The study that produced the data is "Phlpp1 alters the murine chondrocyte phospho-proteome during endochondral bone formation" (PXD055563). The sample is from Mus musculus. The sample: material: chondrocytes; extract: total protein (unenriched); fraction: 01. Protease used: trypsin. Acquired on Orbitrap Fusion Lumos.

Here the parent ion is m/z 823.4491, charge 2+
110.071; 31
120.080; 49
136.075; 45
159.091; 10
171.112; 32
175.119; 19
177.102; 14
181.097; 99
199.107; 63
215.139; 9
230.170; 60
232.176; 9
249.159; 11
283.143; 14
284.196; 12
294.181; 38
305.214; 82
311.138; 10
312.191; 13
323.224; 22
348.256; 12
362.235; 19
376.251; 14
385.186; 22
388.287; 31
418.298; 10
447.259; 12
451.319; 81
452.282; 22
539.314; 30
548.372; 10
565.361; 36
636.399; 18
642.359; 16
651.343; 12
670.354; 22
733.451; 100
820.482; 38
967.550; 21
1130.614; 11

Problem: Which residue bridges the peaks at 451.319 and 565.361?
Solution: A difference of 114.042 is observed; it matches asparagine (N), residue mass 114.043.

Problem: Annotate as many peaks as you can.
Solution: {"y1": 451.32, "y2": 565.36, "y3": 636.40, "y4": 733.45, "y5": 820.48, "y6": 967.55, "y7": 1130.61, "b4-H2O": 385.19, "a2": 177.10, "internal PTI-H2O": 294.18, "internal PTI": 312.19, "imm(F)": 120.08, "imm(Y)": 136.08, "tag ion": 305.21}

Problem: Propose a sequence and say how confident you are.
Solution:
1. GFPTIYFSPANK[TMTpro]: confident

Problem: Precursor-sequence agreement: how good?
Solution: Error 0.0 ppm vs. calculated m/z 823.4491.

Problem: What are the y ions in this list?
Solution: y1, y2, y3, y4, y5, y6 and y7.

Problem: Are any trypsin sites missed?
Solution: Count: 0.